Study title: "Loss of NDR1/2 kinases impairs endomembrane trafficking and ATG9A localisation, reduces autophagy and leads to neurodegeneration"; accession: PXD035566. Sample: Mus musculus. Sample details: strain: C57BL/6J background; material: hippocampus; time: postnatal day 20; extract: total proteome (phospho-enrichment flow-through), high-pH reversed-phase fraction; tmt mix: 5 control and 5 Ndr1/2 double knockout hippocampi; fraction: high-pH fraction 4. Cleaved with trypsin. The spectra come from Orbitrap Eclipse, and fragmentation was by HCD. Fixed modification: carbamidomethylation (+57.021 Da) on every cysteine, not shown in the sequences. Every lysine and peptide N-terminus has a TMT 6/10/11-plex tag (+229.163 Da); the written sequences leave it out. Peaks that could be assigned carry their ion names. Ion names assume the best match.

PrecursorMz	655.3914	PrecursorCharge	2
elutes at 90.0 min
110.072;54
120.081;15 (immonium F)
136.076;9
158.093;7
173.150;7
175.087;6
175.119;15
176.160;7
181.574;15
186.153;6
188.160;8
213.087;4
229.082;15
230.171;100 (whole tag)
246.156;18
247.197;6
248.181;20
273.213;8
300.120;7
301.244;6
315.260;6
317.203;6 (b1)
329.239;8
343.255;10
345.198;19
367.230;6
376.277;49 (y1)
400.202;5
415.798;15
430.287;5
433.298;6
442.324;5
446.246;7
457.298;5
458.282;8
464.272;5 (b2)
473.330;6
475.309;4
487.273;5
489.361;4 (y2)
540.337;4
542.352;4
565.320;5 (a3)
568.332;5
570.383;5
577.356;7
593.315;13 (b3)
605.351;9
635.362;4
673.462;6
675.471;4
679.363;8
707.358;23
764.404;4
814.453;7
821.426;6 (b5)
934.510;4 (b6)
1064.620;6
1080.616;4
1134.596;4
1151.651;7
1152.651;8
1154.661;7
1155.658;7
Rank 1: SFEVELK (prob. 0.80); or FSIEDLK (prob. 0.10)
The evidence is split between these peptides.
Measured neutral mass: 1308.768 Da